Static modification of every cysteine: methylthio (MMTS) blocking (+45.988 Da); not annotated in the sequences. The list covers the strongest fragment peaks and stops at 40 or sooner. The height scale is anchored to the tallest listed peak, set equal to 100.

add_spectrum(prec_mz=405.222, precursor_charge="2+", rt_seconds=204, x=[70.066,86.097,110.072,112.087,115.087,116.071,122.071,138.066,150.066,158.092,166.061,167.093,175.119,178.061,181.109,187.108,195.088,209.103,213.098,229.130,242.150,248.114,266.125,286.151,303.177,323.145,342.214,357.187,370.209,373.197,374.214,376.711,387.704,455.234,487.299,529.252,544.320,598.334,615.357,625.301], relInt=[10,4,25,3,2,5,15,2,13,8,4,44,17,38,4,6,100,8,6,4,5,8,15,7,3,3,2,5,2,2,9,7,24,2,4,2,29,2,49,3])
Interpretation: GHAGLAGAR
Assignment confidence: confident
Alternatives: n/a
Elemental formula: C33H56N14O10
Share of listed intensity explained: 73%
Bonds covered: 7 of 8
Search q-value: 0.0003
Source protein: Collagen alpha-2(I) chain (COL1A2, P08123)
Observed mass: 808.429 Da
Order not shown by the fragments: G7-A8
Marked peaks: immonium L/I = 86.097; immonium H = 110.072; immonium R-17 = 112.087; y1-17 = 158.092; a2 = 167.093; y1 = 175.119; int HA-28 = 181.109; b2 = 195.088; int HA = 209.103; y2-17 = 229.130; int AGL = 242.150; b3-18 = 248.114; b3 = 266.125; y3-17 = 286.151; y3 = 303.177; b4 = 323.145; y4-17 = 357.187; y4 = 374.214; y8^2+ = 376.711; y5 = 487.299; y6 = 544.320; y7-17 = 598.334; y7 = 615.357

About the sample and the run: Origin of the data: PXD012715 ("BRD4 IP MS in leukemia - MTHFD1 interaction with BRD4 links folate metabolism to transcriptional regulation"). The sample is from Homo sapiens. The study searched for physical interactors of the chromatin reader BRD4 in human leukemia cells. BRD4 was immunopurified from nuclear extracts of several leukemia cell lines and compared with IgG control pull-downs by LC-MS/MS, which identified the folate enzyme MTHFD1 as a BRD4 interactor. The sample: material: nuclear extract of leukemia cells; treatment: IgG control pull-down; extract: BRD4 immunopurification, on-bead digest. The digestion used trypsin. Mass spectrometer Q Exactive, fragmentation HCD.